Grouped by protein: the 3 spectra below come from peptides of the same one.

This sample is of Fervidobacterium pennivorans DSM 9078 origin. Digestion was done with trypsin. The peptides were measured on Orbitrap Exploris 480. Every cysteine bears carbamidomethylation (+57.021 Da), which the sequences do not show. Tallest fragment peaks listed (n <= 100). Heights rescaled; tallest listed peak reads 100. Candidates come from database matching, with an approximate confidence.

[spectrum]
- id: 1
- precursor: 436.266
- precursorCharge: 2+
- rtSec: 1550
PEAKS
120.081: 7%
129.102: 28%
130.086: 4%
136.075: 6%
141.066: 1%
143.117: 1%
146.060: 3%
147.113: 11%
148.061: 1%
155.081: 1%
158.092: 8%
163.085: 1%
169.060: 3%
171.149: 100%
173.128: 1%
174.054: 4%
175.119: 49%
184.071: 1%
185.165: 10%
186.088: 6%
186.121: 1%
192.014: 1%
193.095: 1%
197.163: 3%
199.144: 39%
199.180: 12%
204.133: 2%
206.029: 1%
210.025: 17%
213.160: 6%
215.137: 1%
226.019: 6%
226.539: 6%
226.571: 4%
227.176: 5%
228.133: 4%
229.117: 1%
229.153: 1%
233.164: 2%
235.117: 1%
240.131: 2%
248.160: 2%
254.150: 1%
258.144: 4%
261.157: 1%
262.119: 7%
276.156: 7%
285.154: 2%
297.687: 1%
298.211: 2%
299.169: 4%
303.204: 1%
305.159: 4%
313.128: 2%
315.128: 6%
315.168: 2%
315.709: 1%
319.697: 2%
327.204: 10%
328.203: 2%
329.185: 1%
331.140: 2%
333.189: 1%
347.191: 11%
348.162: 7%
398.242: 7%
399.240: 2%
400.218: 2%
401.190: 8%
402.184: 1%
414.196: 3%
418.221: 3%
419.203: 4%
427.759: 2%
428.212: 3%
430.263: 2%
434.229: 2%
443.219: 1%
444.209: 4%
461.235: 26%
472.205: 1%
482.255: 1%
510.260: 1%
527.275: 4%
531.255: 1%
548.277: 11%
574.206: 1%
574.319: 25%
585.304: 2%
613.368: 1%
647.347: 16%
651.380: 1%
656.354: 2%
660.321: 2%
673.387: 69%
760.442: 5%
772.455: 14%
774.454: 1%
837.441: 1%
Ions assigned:
129.10	y1-18
130.09	y1-17
147.11	y1
158.09	int. NA-28
171.15	a2
185.17	int. VI-28
186.09	int. NA
199.14	b2
213.16	int. VI
228.13	int. IN
258.14	y2-18
276.16	y2
298.21	b3
299.17	int. INA
315.13	int. NAE
327.20	int. VIN
329.19	y3-18
347.19	y3
398.24	int. VINA
428.21	int. INAE
443.22	y4-18
444.21	y4-17
461.24	y4
574.32	y5
656.35	y6-17
673.39	y6
772.46	y7
Assignment: VVVINAEK (99%)

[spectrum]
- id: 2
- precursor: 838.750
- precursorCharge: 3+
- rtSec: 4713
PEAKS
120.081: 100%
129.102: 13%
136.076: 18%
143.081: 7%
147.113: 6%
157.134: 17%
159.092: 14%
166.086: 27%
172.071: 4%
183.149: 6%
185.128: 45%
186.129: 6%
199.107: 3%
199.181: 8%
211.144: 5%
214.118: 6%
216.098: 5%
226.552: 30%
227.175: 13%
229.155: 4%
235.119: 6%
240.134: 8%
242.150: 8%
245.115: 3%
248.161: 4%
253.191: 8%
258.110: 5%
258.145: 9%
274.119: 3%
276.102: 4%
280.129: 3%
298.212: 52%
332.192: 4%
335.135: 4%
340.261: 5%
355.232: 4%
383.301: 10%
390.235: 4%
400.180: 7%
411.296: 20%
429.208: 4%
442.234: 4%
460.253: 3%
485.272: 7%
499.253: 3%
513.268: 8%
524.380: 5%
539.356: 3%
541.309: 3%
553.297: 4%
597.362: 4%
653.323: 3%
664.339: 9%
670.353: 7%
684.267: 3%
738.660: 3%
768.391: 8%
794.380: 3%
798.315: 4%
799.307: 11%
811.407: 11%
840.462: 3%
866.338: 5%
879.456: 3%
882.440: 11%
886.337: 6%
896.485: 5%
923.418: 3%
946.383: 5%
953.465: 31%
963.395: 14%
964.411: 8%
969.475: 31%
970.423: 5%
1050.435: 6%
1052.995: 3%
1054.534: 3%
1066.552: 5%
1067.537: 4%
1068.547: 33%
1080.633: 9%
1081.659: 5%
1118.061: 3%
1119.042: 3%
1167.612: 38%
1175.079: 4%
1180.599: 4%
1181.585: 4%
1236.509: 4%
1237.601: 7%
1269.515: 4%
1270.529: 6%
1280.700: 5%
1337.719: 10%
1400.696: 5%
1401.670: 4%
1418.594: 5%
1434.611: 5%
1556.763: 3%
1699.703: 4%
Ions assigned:
120.08	Imm-F
136.08	Imm-Y
157.13	a2
159.09	Imm-W
166.09	y1
185.13	b2
280.13	y2
298.21	b3
340.26	int. LLL
355.23	int. LLQ
383.30	a4
411.30	b4
429.21	int. GKNE
524.38	b5
866.34	y7
963.40	y8
1050.44	y9
1080.63	b10
1118.06	b20^2
1175.08	b21^2
1236.51	y10
1434.61	y12
Assignment: IALLLQGKNEPTWSPHYDNGNF (99%)

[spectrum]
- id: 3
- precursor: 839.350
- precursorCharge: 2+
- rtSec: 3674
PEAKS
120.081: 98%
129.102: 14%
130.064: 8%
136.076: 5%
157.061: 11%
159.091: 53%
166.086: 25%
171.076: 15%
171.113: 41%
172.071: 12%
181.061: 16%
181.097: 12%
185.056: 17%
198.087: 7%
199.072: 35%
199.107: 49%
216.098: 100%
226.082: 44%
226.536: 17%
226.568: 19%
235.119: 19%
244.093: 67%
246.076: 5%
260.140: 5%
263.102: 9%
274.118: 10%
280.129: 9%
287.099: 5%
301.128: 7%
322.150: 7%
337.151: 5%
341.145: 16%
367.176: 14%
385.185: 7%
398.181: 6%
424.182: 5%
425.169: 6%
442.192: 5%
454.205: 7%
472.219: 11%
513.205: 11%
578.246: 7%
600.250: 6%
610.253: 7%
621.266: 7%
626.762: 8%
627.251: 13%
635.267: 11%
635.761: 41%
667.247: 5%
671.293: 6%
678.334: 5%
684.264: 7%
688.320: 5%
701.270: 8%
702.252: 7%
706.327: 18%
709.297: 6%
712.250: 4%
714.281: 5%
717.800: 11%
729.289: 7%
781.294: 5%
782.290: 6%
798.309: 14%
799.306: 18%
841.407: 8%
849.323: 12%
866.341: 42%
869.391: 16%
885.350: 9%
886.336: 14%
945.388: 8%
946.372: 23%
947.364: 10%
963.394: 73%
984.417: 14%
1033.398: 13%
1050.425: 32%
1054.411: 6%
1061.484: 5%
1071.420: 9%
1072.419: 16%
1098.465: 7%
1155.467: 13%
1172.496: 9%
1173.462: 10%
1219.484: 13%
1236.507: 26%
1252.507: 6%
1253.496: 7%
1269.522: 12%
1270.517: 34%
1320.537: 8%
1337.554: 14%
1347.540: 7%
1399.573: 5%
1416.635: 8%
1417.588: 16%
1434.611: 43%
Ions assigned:
120.08	Imm-F
136.08	Imm-Y
159.09	Imm-W
166.09	y1
171.11	int. PT-28
172.07	int. NG
181.10	int. PT-18
199.11	int. PT
216.10	a2
226.08	b2-18
235.12	int. PH
244.09	b2
263.10	y2-17
274.12	int. WS
280.13	y2
287.10	int. DNG
301.13	int. HY
322.15	int. SPH
337.15	y3
341.15	b3
367.18	int. PTW-18
385.19	int. PTW
398.18	int. PHY
424.18	b4-18
425.17	b4-17
442.19	b4
472.22	int. PTWS
513.21	int. PHYD
627.25	int. PHYDN
706.33	int. PTWSPH
709.30	y12-17^2
712.25	y6-17
717.80	y12^2
729.29	y6
849.32	y7-17
866.34	y7
945.39	y8-18
946.37	y8-17
963.39	y8
1033.40	y9-17
1050.43	y9
1219.48	y10-17
1236.51	y10
1320.54	y11-17
1337.55	y11
1417.59	y12-17
1434.61	y12
Assignment: NEPTWSPHYDNGNF (99%)

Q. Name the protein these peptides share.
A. Large ribosomal subunit protein uL13 (rplM, H9U9R4).

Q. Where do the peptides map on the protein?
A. IALLLQGKNEPTWSPHYDNGNF (37-58), NEPTWSPHYDNGNF (45-58), VVVINAEK (59-66).

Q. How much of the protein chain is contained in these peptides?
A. Coverage = 30/148 residues = 20%.